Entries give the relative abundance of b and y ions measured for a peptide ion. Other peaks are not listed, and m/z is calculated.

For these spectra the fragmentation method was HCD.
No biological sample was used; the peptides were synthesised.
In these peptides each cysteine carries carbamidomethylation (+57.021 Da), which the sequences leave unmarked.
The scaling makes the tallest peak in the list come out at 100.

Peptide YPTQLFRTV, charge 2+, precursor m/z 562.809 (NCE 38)
219.134	3	y2
261.123	10	b2
362.171	3	b3
375.235	10	y3
481.277	7	y8(2+)
490.230	1	b4
522.303	33	y4
635.388	47	y5
763.446	56	y6
864.494	100	y7
961.547	27	y8

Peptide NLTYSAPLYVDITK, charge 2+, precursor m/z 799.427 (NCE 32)
147.113	5	y1
228.134	57	b2
248.160	11	y2
329.182	27	b3
361.245	8	y3
474.774	8	y8(2+)
476.271	27	y4
492.245	2	b4
575.340	18	y5
579.277	2	b5
650.314	2	b6
738.403	23	y6
851.487	5	y7
948.540	100	y8
1019.577	27	y9
1106.609	52	y10
1269.672	39	y11
1370.720	37	y12

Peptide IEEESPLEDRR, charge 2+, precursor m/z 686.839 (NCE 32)
175.119	45	y1
243.134	48	b2
331.220	100	y2
372.177	14	b3
393.217	18	y6(2+)
436.733	79	y7(2+)
446.247	9	y3
501.254	37	y8(2+)
565.775	60	y9(2+)
588.251	8	b5
630.297	28	y10(2+)
785.426	12	y6
927.431	9	b8
1042.458	6	b9
1198.559	9	b10

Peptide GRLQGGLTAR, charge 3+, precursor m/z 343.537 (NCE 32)
174.106	2	y3(2+)
175.119	64	y1
214.130	22	b2
246.156	30	y2
327.214	11	b3
347.204	100	y3
455.272	6	b4
460.288	17	y4
512.294	7	b5
517.309	11	y5
569.315	36	b6
574.331	19	y6
682.399	3	b7